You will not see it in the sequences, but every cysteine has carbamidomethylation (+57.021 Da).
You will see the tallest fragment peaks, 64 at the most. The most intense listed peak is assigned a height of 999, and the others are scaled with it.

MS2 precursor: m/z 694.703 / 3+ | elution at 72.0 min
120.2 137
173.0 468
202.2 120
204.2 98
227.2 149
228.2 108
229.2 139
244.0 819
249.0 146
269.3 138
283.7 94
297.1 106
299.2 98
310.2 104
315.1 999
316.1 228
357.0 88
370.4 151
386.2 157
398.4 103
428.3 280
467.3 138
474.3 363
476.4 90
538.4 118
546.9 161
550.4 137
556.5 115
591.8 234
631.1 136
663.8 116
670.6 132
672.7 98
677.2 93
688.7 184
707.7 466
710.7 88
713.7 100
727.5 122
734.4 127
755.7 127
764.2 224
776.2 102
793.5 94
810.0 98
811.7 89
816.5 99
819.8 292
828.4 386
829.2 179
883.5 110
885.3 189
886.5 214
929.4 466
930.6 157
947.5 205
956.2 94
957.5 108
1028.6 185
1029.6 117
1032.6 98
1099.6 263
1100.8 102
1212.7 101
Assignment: (+43.01)-EAAIQLSNIAVADANGKPTR (prob. 90%)
Modifications: carbamylation on the N-terminus; Formula: C87H148N28O31; Calculated monoisotopic mass: 2081.0865 Da; Cleavages seen: 12 of 19; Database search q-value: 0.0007; Source protein: Large ribosomal subunit protein uL24 (rplX, A9W4S9); Taxon: Methylorubrum extorquens
Annotated peaks:
120.2 137 unassigned
173.0 468 b1+
202.2 120 unassigned
204.2 98 unassigned
227.2 149 unassigned
228.2 108 unassigned
229.2 139 unassigned
244.0 819 b2+
249.0 146 unassigned
269.3 138 unassigned
283.7 94 unassigned
297.1 106 b3-H2O+
299.2 98 unassigned
310.2 104 unassigned
315.1 999 b3+
316.1 228 unassigned
357.0 88 unassigned
370.4 151 unassigned
386.2 157 unassigned
398.4 103 unassigned
428.3 280 b4+
467.3 138 unassigned
474.3 363 unassigned
476.4 90 unassigned
538.4 118 unassigned
546.9 161 unassigned
550.4 137 y11++
556.5 115 unassigned
591.8 234 unassigned
631.1 136 unassigned
663.8 116 y13++
670.6 132 b13++
672.7 98 unassigned
677.2 93 unassigned
688.7 184 unassigned
707.7 466 y14++
710.7 88 unassigned
713.7 100 unassigned
727.5 122 unassigned
734.4 127 unassigned
755.7 127 unassigned
764.2 224 y15++
776.2 102 unassigned
793.5 94 unassigned
810.0 98 unassigned
811.7 89 unassigned
816.5 99 unassigned
819.8 292 unassigned
828.4 386 unassigned
829.2 179 unassigned
883.5 110 unassigned
885.3 189 unassigned
886.5 214 unassigned
929.4 466 y9+
930.6 157 unassigned
947.5 205 unassigned
956.2 94 unassigned
957.5 108 unassigned
1028.6 185 y10+
1029.6 117 y10+ 13C
1032.6 98 unassigned
1099.6 263 y11+
1100.8 102 y11+ 13C
1212.7 101 y12+

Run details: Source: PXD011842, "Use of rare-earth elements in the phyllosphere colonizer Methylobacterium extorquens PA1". The sample analysed here came from Methylorubrum extorquens PA1. Conditions of this sample: strain: PA1; material: bacterial cells. Enzyme: trypsin. Spectra were acquired by HCD fragmentation; the instrument was Orbitrap Fusion. MS2 resolution: low (0.5 m/z tolerance).